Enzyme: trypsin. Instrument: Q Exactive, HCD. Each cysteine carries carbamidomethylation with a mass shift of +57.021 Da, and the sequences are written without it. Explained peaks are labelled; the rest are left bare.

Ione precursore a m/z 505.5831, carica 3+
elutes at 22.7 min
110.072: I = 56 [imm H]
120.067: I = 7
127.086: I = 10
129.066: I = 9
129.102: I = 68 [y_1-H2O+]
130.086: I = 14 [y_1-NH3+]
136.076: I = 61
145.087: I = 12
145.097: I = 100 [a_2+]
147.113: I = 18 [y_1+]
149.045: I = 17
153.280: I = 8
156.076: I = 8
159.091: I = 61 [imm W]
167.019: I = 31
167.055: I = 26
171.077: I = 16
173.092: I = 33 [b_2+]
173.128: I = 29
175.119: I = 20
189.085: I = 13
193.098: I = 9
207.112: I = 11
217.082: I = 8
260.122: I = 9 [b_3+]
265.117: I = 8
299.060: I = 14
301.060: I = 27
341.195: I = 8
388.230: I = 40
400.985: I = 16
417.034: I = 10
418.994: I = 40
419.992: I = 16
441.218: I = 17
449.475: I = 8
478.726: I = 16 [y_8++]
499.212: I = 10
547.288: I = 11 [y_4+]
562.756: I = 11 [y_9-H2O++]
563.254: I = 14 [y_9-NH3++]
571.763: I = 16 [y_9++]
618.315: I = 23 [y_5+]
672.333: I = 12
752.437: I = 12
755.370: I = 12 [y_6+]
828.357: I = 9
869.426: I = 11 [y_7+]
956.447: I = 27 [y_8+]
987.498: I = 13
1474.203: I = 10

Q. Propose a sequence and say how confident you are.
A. TASLWSNHAERDK
Probability: 99%

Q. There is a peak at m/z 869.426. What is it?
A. The peak at m/z 869.426 is assigned to y_7+, which represents the last 7 residues (NHAERDK), charge 1+.

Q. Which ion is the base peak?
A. At m/z 145.097 the ion is a_2+, which denotes the first 2 residues (TA), charge 1+, minus CO.